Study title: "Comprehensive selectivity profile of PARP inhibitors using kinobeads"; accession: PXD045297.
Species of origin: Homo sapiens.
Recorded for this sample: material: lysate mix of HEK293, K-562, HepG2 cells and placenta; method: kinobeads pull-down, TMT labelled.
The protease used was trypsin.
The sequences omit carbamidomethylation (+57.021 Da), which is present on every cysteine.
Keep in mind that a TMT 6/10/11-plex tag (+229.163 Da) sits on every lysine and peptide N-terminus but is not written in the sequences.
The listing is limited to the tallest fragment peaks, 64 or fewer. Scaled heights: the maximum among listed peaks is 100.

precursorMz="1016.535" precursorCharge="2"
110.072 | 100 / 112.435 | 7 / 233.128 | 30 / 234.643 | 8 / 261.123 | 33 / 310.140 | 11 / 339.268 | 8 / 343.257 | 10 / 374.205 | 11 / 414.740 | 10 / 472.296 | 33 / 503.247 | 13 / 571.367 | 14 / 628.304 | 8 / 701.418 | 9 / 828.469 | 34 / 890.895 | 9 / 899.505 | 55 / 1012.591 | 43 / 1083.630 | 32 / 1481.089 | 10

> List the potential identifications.
IEVEQALAHPYLEQY, 0.99

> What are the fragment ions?
110.072 (immonium H); 233.128 (internal PY-CO); 261.123 (internal PY); 310.140 (y2); 343.257 (b1); 472.296 (b2); 571.367 (b3); 828.469 (b5); 899.505 (b6); 1012.591 (b7); 1083.630 (b8)

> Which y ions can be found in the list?
y2.

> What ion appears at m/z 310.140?
The annotation at m/z 310.140 is y2, which stands for the last 2 residues (QY), charge 1+.